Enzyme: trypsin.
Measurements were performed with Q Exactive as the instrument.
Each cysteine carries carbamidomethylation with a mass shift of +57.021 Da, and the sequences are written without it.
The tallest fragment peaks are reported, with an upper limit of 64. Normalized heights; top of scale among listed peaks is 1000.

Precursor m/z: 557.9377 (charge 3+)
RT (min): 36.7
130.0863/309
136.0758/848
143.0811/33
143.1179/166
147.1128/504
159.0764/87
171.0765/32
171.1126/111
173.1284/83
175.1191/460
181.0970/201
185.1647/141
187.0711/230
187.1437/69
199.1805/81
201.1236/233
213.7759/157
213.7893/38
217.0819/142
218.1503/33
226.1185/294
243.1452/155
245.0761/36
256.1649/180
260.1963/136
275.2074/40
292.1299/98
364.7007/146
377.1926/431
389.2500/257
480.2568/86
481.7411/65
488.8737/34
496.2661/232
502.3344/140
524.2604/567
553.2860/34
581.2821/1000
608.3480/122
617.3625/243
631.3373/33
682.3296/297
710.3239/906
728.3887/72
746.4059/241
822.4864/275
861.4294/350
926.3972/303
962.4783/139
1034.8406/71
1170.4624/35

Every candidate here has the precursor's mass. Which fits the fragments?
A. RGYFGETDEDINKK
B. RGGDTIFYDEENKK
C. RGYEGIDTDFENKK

A, peptide RGYFGETDEDINKK. Matched b and y ions: 15 for A, 3 for B and 4 for C.

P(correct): 0.99
Peak identities: 147.1128 y1; 275.2074 y2; 389.2500 y3; 502.3344 y4; 617.3625 y5; 746.4059 y6; 861.4294 y7; 962.4783 y8; 481.7411 y8++; 377.1926 b3; 524.2604 b4; 581.2821 b5; 710.3239 b6; 926.3972 b8; 1170.4624 b10; 130.0863 y1-NH3; 728.3887 y6-H2O; 364.7007 y6-H2O++; 496.2661 a4; 553.2860 a5; 682.3296 a6; 159.0764 int. GE-CO; 187.0711 int. GE; 217.0819 int. TD; 243.1452 int. NK; 245.0761 int. DE; 136.0758 immonium Y